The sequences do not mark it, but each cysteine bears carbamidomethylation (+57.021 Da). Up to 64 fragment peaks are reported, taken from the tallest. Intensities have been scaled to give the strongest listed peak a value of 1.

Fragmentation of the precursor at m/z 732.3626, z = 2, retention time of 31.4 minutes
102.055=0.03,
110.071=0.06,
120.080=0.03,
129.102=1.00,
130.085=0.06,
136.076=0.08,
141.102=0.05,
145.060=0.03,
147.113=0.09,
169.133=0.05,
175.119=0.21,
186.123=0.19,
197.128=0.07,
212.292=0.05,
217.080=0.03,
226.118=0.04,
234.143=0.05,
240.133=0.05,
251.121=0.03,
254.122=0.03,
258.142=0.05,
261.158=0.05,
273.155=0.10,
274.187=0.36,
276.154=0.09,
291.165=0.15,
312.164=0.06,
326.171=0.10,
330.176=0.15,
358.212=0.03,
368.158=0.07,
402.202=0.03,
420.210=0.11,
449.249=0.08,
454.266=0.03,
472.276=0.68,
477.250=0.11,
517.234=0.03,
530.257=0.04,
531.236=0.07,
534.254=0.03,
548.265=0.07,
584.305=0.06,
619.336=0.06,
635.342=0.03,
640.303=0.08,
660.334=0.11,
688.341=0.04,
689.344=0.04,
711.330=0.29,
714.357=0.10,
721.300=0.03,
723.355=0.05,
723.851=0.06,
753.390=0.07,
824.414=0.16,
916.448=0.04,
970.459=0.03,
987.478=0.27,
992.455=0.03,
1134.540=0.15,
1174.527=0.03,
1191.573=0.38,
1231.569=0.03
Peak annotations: 147.113 is y(1)+; 234.143 is y(2)+; 291.165 is y(3)+; 420.210 is y(4)+; 548.265 is y(5)+; 711.330 is y(6)+; 824.414 is y(7)+; 987.478 is y(8)+; 1134.540 is y(9)+; 1191.573 is y(10)+; 660.334 is y(11)++; 145.060 is b(2)+; 273.155 is b(3)+; 330.176 is b(4)+; 477.250 is b(5)+; 640.303 is b(6)+; 753.390 is b(7)+; 916.448 is b(8)+; 129.102 is y(1)-H2O+; 130.085 is y(1)-NH3+; 402.202 is y(4)-H2O+; 530.257 is y(5)-H2O+; 531.236 is y(5)-NH3+; 970.459 is y(8)-NH3+; 1174.527 is y(10)-NH3+; 312.164 is b(4)-H2O+; 449.249 is a(5)+; 723.355 is precursor-H2O++; 723.851 is precursor-NH3++; 186.123 is GK internal; 368.158 is GFY internal; 534.254 is IYQE internal; 102.055 is imm. E; 120.080 is imm. F; 136.076 is imm. Y
Rank 1: SGKGFYIYQEGSK, very high
Modified residues: none
Chemical formula: C67H98N16O21
Mass error: +1.0 ppm
Bond coverage: 11 of 12
Source protein: Trifunctional enzyme subunit alpha, mitochondrial (Hadha, Q8BMS1)
Residues: 632-644
Species: Mus musculus
Observed mass: 1462.711 Da
Order not shown by the fragments: S1-G2

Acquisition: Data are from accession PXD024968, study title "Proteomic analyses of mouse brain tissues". Species of origin: Mus musculus. The study examines brain proteome changes in a creatine transporter (Slc6a8) knockout mouse model of creatine transporter deficiency and the effect of intranasal dodecyl creatine ester treatment. Label-free proteomics was done on cortex, hippocampus, cerebellum, brain stem and muscle from wild-type, vehicle-treated knockout and treated knockout mice (8 per group). This run set holds vehicle-treated knockout and wild-type mice. Peptides were generated by digestion with trypsin. The instrument in this experiment was Q Exactive HF; ions were fragmented by HCD.